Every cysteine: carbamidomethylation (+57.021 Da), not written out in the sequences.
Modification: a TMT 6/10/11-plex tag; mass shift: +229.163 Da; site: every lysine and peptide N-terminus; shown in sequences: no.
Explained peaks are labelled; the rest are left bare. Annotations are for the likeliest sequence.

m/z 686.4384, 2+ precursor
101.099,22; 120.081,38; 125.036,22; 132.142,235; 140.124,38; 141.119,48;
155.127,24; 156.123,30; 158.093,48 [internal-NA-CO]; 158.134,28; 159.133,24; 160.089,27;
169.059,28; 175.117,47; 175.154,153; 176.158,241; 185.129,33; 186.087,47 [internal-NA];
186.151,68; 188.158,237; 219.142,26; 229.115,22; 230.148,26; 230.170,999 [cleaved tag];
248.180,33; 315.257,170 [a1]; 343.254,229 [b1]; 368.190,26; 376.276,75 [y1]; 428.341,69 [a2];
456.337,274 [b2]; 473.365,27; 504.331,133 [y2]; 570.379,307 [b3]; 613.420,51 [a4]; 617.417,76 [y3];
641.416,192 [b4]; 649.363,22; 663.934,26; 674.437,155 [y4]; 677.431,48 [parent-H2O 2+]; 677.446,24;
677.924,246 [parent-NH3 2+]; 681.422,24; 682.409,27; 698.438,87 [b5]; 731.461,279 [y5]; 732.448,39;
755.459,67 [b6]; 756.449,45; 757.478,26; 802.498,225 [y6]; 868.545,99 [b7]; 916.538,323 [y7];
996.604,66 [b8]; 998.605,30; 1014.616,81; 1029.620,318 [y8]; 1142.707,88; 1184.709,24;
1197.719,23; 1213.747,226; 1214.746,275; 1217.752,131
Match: LINAGGLQK
Match probability: 99%
Modified residues: only the fixed ones
Formula: C56[13C]8H112N14[15N]2O16
Theoretical neutral mass: 1370.8651 Da
Bond coverage: 8 of 8
Measured neutral mass: 1370.862 Da

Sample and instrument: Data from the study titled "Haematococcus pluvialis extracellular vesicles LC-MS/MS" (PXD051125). The proteins had been digested by trypsin.